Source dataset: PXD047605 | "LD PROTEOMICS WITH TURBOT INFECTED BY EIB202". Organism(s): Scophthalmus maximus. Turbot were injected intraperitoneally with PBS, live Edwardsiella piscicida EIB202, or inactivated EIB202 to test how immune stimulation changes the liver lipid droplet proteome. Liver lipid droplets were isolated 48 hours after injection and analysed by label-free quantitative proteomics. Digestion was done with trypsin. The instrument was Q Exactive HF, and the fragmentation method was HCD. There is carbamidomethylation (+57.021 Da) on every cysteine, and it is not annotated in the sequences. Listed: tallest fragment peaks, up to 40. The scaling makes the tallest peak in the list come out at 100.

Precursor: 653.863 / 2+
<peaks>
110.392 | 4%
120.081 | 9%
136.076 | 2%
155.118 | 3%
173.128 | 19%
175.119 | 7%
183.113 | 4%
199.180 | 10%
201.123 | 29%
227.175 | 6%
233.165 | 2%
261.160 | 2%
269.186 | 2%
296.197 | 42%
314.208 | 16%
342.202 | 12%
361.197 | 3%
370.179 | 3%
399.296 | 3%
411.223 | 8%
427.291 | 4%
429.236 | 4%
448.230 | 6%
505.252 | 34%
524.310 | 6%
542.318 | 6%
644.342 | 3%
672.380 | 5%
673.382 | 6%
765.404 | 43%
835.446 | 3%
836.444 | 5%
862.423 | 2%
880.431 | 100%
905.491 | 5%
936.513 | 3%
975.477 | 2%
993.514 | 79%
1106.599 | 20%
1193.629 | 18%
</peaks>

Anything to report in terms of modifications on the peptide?
No.

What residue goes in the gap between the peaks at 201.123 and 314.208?
A residue mass of 113.084, that of leucine or isoleucine (L/I), matches the observed gap of 113.085.

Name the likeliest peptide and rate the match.
LSILDLFGSWR
Est. probability: 99%

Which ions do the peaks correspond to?
175.12 is y1 | 361.20 is y2 | 448.23 is y3 | 505.25 is y4 | 765.40 is y6 | 880.43 is y7 | 993.51 is y8 | 1106.60 is y9 | 1193.63 is y10 | 201.12 is b2 | 314.21 is b3 | 427.29 is b4 | 542.32 is b5 | 862.42 is y7-H2O | 183.11 is b2-H2O | 296.20 is b3-H2O | 524.31 is b5-H2O | 173.13 is a2 | 399.30 is a4 | 199.18 is internal IL-CO | 227.18 is internal IL | 233.17 is internal LF-CO | 261.16 is internal LF | 342.20 is internal ILD | 429.24 is internal SILD | 120.08 is F immonium

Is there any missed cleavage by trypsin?
No site was missed.

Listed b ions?
b2, b3, b4 and b5.